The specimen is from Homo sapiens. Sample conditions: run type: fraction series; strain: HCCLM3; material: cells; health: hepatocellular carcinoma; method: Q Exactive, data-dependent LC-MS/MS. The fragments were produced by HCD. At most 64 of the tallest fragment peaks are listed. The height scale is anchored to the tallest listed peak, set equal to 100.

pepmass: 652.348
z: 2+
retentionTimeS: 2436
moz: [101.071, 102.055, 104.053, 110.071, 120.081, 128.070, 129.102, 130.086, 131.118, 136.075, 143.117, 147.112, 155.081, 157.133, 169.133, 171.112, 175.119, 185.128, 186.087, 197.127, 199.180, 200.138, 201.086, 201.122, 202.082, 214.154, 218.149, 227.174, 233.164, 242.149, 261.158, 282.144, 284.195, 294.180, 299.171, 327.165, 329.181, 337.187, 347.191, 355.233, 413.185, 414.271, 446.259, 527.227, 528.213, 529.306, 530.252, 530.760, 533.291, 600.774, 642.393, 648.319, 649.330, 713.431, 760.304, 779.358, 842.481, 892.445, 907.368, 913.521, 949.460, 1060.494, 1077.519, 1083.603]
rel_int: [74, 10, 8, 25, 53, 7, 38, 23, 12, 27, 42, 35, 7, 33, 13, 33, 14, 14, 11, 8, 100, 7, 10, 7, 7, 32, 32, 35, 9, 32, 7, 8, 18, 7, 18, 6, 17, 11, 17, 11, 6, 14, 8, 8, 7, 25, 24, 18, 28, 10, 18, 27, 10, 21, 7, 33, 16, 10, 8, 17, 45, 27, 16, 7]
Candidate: LLQGLMDSVEAK (0.99)
PTMs: none; Calculated monoisotopic mass: 1302.6853 Da; Intensity explained: 61%; Bonds covered: 10 of 11; From protein: Proteasome adapter and scaffold protein ECM29 (ECPAS, Q5VYK3); Taxon: Homo sapiens
Explained peaks:
- 199.180: a2
- 101.071: imm. Q
- 949.460: y9
- 143.117: internal GL-CO
- 129.102: y1-H2O
- 227.174: b2
- 147.112: y1
- 779.358: y7
- 171.112: internal GL
- 214.154: internal LQ-CO
- 242.149: internal LQ
- 218.149: y2
- 533.291: y5
- 1060.494: y10-NH3
- 648.319: y6
- 130.086: y1-NH3
- 299.171: internal LQG
- 329.181: y3-H2O
- 347.191: y3
- 1077.519: y10
- 186.087: internal QG
- 355.233: b3
- 201.086: internal EA
- 892.445: y8
- 102.055: imm. E
- 446.259: y4
- 104.053: imm. M
- 201.122: y2-NH3
- 200.138: y2-H2O